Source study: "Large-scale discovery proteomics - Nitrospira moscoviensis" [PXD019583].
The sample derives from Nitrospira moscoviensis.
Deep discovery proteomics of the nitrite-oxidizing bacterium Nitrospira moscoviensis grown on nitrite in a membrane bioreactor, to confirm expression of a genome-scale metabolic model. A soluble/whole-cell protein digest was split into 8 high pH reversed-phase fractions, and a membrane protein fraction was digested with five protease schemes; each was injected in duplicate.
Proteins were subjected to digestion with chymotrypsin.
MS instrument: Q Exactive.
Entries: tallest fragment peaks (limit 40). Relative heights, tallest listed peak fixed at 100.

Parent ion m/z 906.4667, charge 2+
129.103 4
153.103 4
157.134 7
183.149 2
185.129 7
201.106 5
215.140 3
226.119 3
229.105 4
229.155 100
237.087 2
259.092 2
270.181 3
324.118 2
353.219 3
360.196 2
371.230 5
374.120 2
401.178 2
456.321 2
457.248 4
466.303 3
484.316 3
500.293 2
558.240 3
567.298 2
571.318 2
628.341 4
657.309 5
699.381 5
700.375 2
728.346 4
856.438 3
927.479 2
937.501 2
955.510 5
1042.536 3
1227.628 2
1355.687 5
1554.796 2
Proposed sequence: ALEEDVAKVSGGAQPMPL (very strong, 99%)
Modified residues: none; Elemental formula: C78H130N20O27S; Matched intensity: 71%; From protein: Plastocyanin-like domain-containing protein (NITMOv2_3660, A0A0K2GHG0); Species: Nitrospira moscoviensis; Precursor neutral mass: 1810.919 Da; Order taken from the database: A1-L2, E3-D5, G11-A13, P17-L18
What each peak is:
| m/z | ion |
|---|---|
| 229.155 | y2 |
| 360.196 | y3 |
| 457.248 | y4 |
| 185.129 | b2 |
| 558.240 | b5 |
| 657.309 | b6 |
| 728.346 | b7 |
| 856.438 | b8 |
| 955.510 | b9 |
| 1042.536 | b10 |
| 1227.628 | b13 |
| 1355.687 | b14 |
| 937.501 | b9-H2O |
| 157.134 | a2 |
| 226.119 | int(QP) |
| 259.092 | int(EE) |
| 374.120 | int(EED) |